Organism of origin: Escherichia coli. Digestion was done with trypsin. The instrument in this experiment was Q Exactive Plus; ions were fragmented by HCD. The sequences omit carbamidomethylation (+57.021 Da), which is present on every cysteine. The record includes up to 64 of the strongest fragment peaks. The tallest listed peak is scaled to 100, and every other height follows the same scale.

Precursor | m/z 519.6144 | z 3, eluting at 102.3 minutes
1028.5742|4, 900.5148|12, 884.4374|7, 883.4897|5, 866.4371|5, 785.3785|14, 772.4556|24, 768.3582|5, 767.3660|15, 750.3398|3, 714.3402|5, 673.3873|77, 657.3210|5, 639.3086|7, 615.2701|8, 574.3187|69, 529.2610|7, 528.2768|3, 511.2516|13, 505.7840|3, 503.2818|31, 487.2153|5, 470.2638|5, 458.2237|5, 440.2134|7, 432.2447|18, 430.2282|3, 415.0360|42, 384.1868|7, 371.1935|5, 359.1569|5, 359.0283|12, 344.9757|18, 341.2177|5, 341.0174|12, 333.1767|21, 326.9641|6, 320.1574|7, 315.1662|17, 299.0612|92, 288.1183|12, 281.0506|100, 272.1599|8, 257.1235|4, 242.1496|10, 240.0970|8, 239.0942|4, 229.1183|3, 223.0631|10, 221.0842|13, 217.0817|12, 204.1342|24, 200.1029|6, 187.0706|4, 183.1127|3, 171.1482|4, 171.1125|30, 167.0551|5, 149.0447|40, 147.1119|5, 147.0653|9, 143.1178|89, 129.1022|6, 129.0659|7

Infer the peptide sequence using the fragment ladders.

Precursor m/z 519.6144 at 3+ works out to 1555.821 Da neutral mass.

y series (read from the C-terminus; start 19.018, water plus a proton):
y1 147.1119: +128.0941 = K
y2 204.1342: +57.0223 = G
y3 333.1767: +129.0425 = E
y4 432.2447: +99.0680 = V
y5 503.2818: +71.0371 = A
y6 574.3187: +71.0369 = A
y7 673.3873: +99.0686 = V
y8 772.4556: +99.0683 = V
y9 900.5148: +128.0592 = Q
y10 1028.5742: +128.0594 = Q
From the last y ion to the whole peptide (MH+): 528.25 = an open gap

b-ion series, N-terminus onward, starting at 1.007 (a proton):
b2 171.1125: +170.1052 = a gap that fits A + V, or G + L/I (order open)
b3 272.1599: +101.0474 = T
b? 458.2237: +186.0638 = a gap that fits W, or A + D, or E + G (order open)
b? 529.2610: +71.0373 = A
b? 657.3210: +128.0600 = Q
b? 785.3785: +128.0575 = Q

That gives [gap 170.1052]T[gap 186.0638]AQQVVAAVEGK; these steps do not settle the rest.

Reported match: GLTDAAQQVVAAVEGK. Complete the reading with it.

170.1052 = GL (calculated 170.106)
186.0638 = DA (calculated 186.064)
Calculated mass 1555.821 Da; observed 1555.821 Da.

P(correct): 99%
Marked peaks: y1 = 147.11, y2 = 204.13, y3 = 333.18, y4 = 432.24, y5 = 503.28, y6 = 574.32, y7 = 673.39, y8 = 772.46, y9 = 900.51, y10 = 1028.57, b2 = 171.11, b3 = 272.16, b5 = 458.22, b6 = 529.26, b7 = 657.32, b8 = 785.38, y1-18 = 129.10, y3-18 = 315.17, y9-17 = 883.49, y10-18^2+ = 505.78, b5-18 = 440.21, b6-18 = 511.25, b7-18 = 639.31, b8-18 = 767.37, b8-17 = 768.36, b9-18 = 866.44, a2 = 143.12, a5 = 430.23, int DA = 187.07, int AQ = 200.10, int TD = 217.08, int VE = 229.12, int VAA = 242.15, int QQ = 257.12, int TDA = 288.12, int VVAA = 341.22, int TDAA = 359.16, int AAVE = 371.19